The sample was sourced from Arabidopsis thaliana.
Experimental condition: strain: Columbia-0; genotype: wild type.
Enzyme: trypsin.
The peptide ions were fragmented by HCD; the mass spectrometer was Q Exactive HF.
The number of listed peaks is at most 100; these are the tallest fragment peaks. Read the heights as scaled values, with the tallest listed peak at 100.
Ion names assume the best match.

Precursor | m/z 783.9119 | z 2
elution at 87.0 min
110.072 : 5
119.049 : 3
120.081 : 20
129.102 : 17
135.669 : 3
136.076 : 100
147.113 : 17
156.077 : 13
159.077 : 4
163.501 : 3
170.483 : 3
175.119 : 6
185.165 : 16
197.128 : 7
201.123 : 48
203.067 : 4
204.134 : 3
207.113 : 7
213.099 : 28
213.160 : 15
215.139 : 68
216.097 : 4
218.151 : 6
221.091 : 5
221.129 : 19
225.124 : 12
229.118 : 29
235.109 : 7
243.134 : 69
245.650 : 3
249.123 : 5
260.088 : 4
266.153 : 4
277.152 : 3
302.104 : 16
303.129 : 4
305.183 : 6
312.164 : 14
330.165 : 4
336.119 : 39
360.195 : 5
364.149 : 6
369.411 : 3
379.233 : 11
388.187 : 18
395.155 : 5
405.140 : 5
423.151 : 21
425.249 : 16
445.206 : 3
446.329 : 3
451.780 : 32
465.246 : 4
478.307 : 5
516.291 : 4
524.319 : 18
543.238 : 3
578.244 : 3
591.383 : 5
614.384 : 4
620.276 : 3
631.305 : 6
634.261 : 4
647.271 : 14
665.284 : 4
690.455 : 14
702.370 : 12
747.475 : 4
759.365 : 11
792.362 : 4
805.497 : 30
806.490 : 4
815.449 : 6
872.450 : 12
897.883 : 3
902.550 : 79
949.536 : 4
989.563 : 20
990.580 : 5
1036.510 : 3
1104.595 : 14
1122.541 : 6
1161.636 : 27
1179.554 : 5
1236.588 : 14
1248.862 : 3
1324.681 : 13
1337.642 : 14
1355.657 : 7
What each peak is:
110.072  Imm-H
136.076  Imm-Y
156.077  y1
185.165  internal IV-CO
203.067  internal DS
213.099  y2
213.160  internal IV
215.139  a2
221.091  internal YG
225.124  b2-H2O
243.134  b2
260.088  internal GDS
277.152  internal LY
312.164  y3
336.119  internal YGD
379.233  internal PPAI
388.187  b3-H2O
423.151  internal YGDS
425.249  y4
445.206  b4-H2O
451.780  y9(2+)
524.319  y5
578.244  b5
591.383  internal PPAIVL
647.271  b6-H2O
665.284  b6
805.497  y8
902.550  y9
989.563  y10
1104.595  y11
1161.636  y12
1324.681  y13
Candidate peptides:
* ELYGDSPPAIVLVGH: 99%
Theoretical neutral mass: 1565.8090 Da
Error: +0.2 ppm
Share of listed intensity explained: 62%
Bond coverage: 11 of 14
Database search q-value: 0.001
Neutral mass: 1565.809 Da
Cleavage: one end was not made by the enzyme
Order not fixed by the main ion series: E1-L2, P8-I10